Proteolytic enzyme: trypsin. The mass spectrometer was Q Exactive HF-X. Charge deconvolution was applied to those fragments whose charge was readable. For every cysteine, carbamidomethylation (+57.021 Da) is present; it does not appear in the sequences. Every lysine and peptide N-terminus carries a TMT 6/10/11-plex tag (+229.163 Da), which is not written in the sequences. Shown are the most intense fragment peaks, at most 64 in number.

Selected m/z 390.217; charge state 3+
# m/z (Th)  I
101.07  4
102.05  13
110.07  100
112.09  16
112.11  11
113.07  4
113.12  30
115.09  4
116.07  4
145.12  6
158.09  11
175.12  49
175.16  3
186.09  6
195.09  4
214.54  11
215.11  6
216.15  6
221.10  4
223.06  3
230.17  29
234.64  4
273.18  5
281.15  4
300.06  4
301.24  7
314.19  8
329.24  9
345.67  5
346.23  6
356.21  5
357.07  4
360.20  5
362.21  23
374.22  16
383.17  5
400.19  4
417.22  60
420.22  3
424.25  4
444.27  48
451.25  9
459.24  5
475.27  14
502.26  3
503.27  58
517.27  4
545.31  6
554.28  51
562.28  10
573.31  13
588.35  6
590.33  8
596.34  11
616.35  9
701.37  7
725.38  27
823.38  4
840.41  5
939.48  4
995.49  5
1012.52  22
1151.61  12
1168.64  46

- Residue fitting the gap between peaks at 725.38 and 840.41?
  The gap is 115.03, which matches aspartate (D), residue mass 115.03.

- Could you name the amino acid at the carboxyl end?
  R (arginine).

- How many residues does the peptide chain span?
  The peptide is 7 residues long.

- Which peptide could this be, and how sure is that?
  VDEQHRR [95%]

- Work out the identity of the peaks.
  Q immonium at 101.07, E immonium at 102.05, H immonium at 110.07, R-NH3 immonium at 112.09, y1-NH3 at 158.09, y1 at 175.12, cleaved tag at 230.17, y3²⁺ at 234.64, a1 at 301.24, y2-NH3 at 314.19, b1 at 329.24, b2 at 444.27, y3-NH3 at 451.25, a3 at 545.31, b3 at 573.31, y4 at 596.34, b4 at 701.37, y5 at 725.38, y6-NH3 at 823.38, y6 at 840.41, precursor at 1168.64

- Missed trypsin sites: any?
  1, namely after R6.